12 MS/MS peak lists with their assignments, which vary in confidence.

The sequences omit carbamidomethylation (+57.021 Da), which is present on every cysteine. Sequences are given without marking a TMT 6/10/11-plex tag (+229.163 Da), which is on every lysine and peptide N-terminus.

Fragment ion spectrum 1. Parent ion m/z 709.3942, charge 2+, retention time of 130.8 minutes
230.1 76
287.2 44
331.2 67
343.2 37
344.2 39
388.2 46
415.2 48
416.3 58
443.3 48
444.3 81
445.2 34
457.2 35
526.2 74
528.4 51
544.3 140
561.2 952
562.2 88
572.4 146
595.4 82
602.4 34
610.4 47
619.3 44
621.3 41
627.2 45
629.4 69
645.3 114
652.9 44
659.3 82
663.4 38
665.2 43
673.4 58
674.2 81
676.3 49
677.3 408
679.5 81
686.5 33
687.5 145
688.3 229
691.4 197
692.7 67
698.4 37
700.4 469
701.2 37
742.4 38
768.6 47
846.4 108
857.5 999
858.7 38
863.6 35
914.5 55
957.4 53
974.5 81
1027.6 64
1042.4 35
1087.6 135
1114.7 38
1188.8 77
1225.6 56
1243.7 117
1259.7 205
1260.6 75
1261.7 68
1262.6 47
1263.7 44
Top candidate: TIQGLDGLSER
Assignment confidence: 99%
Alternative assignments: n/a
Monoisotopic mass: 1416.7775 Da | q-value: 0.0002
Interpreted peaks: 857.5 = b6, 561.2 = y5, 700.4 = p-H2O++, 572.4 = b3, 1087.6 = y10, 1243.7 = b10, 846.4 = y8, 562.2 = y5 13C, 659.3 = y6-NH3, 974.5 = y9, 444.3 = b2, 629.4 = b4, 331.2 = b1, 1027.6 = b8, 416.3 = a2, 1225.6 = b10-H2O, 914.5 = b7, 957.4 = y9-NH3, 676.3 = y6, 742.4 = b5, 1114.7 = b9

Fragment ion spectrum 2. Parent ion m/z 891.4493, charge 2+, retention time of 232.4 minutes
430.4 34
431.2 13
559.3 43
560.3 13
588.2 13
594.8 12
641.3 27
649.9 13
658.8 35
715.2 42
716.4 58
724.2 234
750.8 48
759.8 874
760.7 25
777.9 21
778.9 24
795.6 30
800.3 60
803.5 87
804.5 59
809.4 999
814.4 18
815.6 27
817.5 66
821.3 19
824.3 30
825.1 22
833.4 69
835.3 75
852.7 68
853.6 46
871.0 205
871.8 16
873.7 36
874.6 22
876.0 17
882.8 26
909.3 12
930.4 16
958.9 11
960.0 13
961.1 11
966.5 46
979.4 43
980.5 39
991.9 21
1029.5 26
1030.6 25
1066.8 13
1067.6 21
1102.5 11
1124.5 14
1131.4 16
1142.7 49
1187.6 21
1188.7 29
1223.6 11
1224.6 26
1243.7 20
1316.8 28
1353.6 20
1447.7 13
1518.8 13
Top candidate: TVEPFPEGTQMAVF
Assignment confidence: 85%
Alternative assignments: n/a
Monoisotopic mass: 1780.8909 Da | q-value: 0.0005
Interpreted peaks: 803.5 = b5, 559.3 = b3, 979.4 = y9, 430.4 = b2, 1029.5 = b7, 1187.6 = b9, 560.3 = b3 13C, 431.2 = b2 13C

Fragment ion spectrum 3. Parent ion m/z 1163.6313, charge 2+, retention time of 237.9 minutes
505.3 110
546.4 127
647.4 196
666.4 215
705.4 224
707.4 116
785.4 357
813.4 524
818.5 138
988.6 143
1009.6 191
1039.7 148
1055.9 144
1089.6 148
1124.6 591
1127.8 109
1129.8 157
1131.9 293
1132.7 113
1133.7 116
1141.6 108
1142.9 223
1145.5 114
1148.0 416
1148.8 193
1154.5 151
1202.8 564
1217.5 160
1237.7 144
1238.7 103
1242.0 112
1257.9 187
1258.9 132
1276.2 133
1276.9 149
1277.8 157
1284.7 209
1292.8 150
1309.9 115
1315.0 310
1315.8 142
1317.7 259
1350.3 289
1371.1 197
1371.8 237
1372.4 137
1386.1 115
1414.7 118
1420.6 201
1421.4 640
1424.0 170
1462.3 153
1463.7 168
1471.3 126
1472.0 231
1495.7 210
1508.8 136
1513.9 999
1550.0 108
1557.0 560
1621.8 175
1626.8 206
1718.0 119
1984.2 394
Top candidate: DTYGFPVDLTGLIAEEK
Assignment confidence: 99%
Alternative assignments: n/a
Monoisotopic mass: 2325.2510 Da | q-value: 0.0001
Interpreted peaks: 1513.9 = y12, 1124.6 = b8, 1202.8 = y9, 813.4 = b5, 785.4 = a5, 1317.7 = y10, 705.4 = y4, 666.4 = b4, 1009.6 = b7, 1621.8 = b13, 1154.5 = p-H2O++, 1089.6 = y8, 1237.7 = b9, 988.6 = y7, 818.5 = y5, 1508.8 = b12, 1718.0 = y14, 505.3 = y2, 1238.7 = b9 13C

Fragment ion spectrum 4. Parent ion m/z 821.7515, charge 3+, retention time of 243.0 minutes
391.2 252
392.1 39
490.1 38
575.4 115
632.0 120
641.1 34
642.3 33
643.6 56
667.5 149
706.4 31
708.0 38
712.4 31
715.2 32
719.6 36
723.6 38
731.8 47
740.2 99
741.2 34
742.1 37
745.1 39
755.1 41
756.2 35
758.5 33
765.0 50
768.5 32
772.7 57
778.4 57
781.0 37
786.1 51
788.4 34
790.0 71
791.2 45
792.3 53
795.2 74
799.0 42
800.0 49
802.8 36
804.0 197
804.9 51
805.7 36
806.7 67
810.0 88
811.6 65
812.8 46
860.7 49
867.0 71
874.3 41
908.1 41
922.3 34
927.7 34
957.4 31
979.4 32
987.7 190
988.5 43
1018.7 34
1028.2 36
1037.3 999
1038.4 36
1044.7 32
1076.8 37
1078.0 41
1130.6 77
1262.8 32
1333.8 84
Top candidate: VTM[+15.9949]GGQCVALAPDDSLLVPAGF
Assignment confidence: 90%
Alternative assignments: n/a
Monoisotopic mass: 2462.2388 Da | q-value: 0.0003
Interpreted peaks: 1037.3 = b18++, 391.2 = y4, 987.7 = b17++, 667.5 = b11++, 632.0 = b10++, 575.4 = b9++, 1333.8 = b11, 1130.6 = y11, 392.1 = y4 13C, 979.4 = b7

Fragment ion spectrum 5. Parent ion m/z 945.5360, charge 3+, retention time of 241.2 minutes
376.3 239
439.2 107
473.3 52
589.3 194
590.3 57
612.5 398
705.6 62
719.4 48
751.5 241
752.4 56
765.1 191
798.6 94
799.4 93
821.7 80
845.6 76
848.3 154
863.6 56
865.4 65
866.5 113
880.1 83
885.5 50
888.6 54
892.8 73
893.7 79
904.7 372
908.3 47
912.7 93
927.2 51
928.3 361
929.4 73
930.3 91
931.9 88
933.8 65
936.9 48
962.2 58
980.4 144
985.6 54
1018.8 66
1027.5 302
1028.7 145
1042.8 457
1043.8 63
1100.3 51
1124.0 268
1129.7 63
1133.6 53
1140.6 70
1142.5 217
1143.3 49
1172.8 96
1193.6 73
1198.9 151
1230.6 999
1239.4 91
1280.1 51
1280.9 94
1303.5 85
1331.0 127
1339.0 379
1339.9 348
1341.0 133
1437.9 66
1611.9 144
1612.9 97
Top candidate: GMGNPLLDISAVVDKDFLDK
Assignment confidence: 99%
Alternative assignments: n/a
Monoisotopic mass: 2833.5868 Da | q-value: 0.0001
Interpreted peaks: 1230.6 = b19++, 1042.8 = b16++, 612.5 = y6++, 1339.0 = y7, 904.7 = y12++, 1339.9 = y7 13C, 1027.5 = b8, 1124.0 = y16++, 751.5 = y4, 376.3 = y1, 589.3 = b4, 848.3 = y11++, 1028.7 = b8 13C, 1611.9 = b14, 866.5 = y5, 1612.9 = b14 13C, 1172.8 = b18++, 1140.6 = b9, 1018.8 = y14++, 1437.9 = y8, 962.2 = y13++, 590.3 = b4 13C, 752.4 = y4 13C, 473.3 = y2-H2O, 719.4 = y8++

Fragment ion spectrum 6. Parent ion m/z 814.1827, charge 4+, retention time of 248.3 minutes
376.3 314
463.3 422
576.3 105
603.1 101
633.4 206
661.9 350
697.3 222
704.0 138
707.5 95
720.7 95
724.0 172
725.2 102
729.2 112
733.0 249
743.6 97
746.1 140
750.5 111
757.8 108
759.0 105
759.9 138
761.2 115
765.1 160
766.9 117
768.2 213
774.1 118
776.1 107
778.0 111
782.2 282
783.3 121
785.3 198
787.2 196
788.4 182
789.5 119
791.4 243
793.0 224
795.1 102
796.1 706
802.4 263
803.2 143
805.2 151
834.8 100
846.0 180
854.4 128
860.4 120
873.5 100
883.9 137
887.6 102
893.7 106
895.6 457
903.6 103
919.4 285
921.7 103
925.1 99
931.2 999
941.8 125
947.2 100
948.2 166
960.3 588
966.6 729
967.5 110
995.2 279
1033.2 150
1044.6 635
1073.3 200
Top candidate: MITGTSQADCAVLIVAAGVGEFEAGISK
Assignment confidence: 90%
Alternative assignments: n/a
Monoisotopic mass: 3252.7140 Da | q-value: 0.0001
Interpreted peaks: 931.2 = b16++, 966.6 = b17++, 1044.6 = b19++, 895.6 = y16++ or b15++, 463.3 = y2, 661.9 = y11++, 376.3 = y1, 995.2 = b18++, 802.4 = b6-H2O, 633.4 = y4, 1073.3 = b20++, 846.0 = b14++, 576.3 = y3

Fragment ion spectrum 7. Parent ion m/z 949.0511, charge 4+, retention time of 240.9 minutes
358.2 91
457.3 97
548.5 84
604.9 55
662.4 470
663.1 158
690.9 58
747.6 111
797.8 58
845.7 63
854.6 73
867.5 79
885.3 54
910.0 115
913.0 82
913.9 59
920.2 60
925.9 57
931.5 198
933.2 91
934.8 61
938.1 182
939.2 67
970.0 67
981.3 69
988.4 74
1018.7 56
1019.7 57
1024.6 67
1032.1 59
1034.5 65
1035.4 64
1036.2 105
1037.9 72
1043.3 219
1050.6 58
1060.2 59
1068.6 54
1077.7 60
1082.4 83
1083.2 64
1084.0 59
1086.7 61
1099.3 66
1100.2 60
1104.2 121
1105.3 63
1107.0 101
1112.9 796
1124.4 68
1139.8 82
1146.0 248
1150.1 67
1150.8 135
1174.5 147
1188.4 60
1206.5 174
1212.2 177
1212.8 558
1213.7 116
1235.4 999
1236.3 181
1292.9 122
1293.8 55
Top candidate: QVPALKIDGITIGQ[+0.9840]SLAILEYLEETRPIPR
Assignment confidence: 65%
Alternative assignments: QVPALKIDGITIGQSLAILEYLEETRPIPR isolated at M+1 (20%)
The extra dalton could be deamidation or an isotope peak.
Interpreted peaks for the first candidate: 1235.4 = y22++, 1112.9 = y28+++, 662.4 = b8++, 1150.8 = y20++, 747.6 = b10++, 457.3 = b2, 358.2 = b1, 548.5 = b6++, 1139.8 = b18++, 854.6 = b12++, 1077.7 = b6-H2O

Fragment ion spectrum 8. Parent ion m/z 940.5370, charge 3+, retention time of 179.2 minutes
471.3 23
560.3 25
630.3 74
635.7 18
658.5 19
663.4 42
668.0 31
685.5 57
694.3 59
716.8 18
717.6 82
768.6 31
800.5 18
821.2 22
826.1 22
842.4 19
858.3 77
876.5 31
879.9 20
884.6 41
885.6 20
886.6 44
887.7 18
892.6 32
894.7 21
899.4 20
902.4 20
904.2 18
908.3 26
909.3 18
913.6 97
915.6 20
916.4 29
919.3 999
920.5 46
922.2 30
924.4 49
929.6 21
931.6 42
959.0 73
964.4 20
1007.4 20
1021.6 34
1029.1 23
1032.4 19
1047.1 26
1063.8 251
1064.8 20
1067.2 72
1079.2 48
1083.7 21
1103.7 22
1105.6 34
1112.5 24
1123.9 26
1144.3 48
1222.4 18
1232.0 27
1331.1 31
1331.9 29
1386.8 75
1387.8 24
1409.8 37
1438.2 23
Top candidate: M[+15.9949]MAN[+0.9840]GILKVPAINVNDSVTK
Assignment confidence: 40%
Alternative assignments: MM[+15.9949]AN[+0.9840]GILKVPAINVNDSVTK (25%)
These differ only in where the modification sits.
Interpreted peaks for the first candidate: 1063.8 = y16++, 717.6 = b9++, 1386.8 = y11, 694.3 = b4, 1079.2 = b16++, 663.4 = y4, 1105.6 = y8, 1021.6 = b15++, 892.6 = y6, 668.0 = b8++, 922.2 = y13++, 1387.8 = y11 13C

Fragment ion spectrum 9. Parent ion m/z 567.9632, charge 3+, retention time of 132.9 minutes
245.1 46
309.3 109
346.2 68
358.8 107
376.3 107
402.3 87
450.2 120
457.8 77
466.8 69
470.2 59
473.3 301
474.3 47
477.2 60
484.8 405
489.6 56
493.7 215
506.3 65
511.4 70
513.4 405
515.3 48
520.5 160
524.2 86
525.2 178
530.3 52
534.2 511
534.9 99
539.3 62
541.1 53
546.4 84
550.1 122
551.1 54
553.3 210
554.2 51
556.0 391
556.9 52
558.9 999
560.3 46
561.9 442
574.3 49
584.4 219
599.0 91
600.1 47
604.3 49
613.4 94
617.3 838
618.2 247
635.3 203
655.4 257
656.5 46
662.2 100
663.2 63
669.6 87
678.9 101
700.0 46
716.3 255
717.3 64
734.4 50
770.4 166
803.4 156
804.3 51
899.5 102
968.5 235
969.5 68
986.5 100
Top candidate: GILAADES[-18.0106]VGTMGNR
Assignment confidence: 55%
Alternative assignments: GILAADESVGT[-18.0106]MGNR (30%)
These differ only in where the modification sits.
Interpreted peaks for the first candidate: 617.3 = y6-H2O, 534.2 = b9++, 561.9 = p-H2O+++, 513.4 = b3, 484.8 = b8++, 655.4 = b5, 716.3 = y7-H2O, 968.5 = b8, 584.4 = b4, 635.3 = y6, 770.4 = b6, 803.4 = y8, 450.2 = b7++, 358.8 = y7-H2O++, 899.5 = b7, 678.9 = b12++, 613.4 = b11++, 402.3 = y8++, 524.2 = y10++, 466.8 = y9++, 346.2 = y3, 969.5 = b8 13C, 477.2 = y4, 804.3 = y8 13C, 734.4 = y7, 604.3 = b11-H2O++, 656.5 = b5 13C

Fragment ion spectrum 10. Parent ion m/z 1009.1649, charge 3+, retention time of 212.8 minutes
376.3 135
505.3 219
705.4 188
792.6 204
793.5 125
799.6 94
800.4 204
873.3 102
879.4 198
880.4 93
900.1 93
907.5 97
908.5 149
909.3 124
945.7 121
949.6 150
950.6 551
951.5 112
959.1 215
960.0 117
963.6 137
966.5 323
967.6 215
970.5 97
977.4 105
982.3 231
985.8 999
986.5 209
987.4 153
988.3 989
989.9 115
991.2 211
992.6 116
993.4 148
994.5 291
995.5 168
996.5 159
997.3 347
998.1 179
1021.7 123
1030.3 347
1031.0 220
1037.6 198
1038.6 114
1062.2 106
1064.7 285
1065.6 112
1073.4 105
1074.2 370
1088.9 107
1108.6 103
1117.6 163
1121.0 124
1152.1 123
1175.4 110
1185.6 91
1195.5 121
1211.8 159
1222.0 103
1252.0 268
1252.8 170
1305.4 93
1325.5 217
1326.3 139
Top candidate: LCYVALDFEQEM[+15.9949]ATAASSSSLEK isolated at M+1
Assignment confidence: 85%
Alternative assignments: n/a
Monoisotopic mass: 3023.4873 Da
Interpreted peaks: 985.8 = b15-H2O++, 1030.3 = b16++, 966.5 = y7, 994.5 = b15++, 1064.7 = b7 or b17-H2O++, 505.3 = y2, 967.6 = y7 13C, 959.1 = b14++, 792.6 = y5, 879.4 = y6, 1037.6 = y8, 705.4 = y4, 1211.8 = b8, 949.6 = b6, 908.5 = b13++, 376.3 = y1, 793.5 = y5 13C, 1108.6 = y9, 873.3 = b12++, 907.5 = y15++, 799.6 = b11++, 880.4 = y6 13C

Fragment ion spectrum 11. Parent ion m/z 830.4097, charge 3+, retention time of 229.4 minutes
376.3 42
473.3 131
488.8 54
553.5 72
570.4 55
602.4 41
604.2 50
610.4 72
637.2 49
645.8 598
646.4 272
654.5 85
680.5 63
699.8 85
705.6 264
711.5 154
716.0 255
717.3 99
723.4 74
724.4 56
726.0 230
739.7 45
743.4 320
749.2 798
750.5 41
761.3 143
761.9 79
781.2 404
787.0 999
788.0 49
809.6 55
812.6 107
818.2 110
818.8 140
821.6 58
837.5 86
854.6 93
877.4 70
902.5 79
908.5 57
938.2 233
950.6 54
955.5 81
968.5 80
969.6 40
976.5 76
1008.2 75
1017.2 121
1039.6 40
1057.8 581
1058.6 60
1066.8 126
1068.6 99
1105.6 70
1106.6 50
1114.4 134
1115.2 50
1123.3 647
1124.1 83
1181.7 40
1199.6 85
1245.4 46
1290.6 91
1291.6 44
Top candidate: DCVGSEVENACANPAAGTVILL
Assignment confidence: 90%
Alternative assignments: n/a
Monoisotopic mass: 2488.2141 Da | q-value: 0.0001
Interpreted peaks: 1123.3 = b20++, 645.8 = b10++, 1057.8 = b19-H2O++, 938.2 = b16++, 726.0 = b11++, 761.3 = b12++, 818.8 = b13++, 1066.8 = b19++, 1017.2 = b18++, 854.6 = y9, 1290.6 = b10, 1199.6 = y12, 968.5 = y10, 902.5 = b15++, 976.5 = b7, 1105.6 = b8, 877.4 = b6, 950.6 = y10-H2O, 1106.6 = b8 13C, 604.2 = b3, 1291.6 = b10 13C, 969.6 = y10 13C, 1181.7 = y12-H2O, 1039.6 = y11

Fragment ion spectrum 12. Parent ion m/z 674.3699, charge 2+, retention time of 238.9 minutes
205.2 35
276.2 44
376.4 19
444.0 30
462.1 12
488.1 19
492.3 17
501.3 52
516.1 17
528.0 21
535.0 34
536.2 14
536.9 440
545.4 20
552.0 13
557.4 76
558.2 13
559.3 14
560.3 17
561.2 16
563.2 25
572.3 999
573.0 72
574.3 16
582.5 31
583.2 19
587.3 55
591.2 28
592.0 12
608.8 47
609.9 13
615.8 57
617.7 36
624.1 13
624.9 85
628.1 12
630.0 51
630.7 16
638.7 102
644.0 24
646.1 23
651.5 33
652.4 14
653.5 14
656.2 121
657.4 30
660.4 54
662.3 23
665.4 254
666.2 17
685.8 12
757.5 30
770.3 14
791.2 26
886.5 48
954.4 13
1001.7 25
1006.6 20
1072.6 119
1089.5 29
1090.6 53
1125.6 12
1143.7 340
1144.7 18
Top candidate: TLLSLEDAAW
Assignment confidence: 99%
Alternative assignments: n/a
Monoisotopic mass: 1346.7285 Da | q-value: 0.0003
Interpreted peaks: 1143.7 = b9, 665.4 = p-H2O++, 1072.6 = b8, 557.4 = b3, 276.2 = y2, 205.2 = y1, 757.5 = b5, 591.2 = y5, 1001.7 = b7, 1144.7 = b9 13C, 558.2 = b3 13C

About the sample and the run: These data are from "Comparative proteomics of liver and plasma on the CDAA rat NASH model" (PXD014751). Sample origin: Rattus norvegicus. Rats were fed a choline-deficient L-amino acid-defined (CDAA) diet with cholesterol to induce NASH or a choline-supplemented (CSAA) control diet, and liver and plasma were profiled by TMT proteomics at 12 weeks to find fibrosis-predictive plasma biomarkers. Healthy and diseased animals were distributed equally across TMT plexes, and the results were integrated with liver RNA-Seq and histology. Recorded for this sample: strain: Han Wistar (RjHan:WI); time: 12 weeks on diet; diet: CDAA and CSAA animals mixed in one TMT plex. The digest was prepared with trypsin. Run on Orbitrap Fusion Lumos, fragmented with CID. Fragment masses are of low resolution, good to about 0.5 m/z.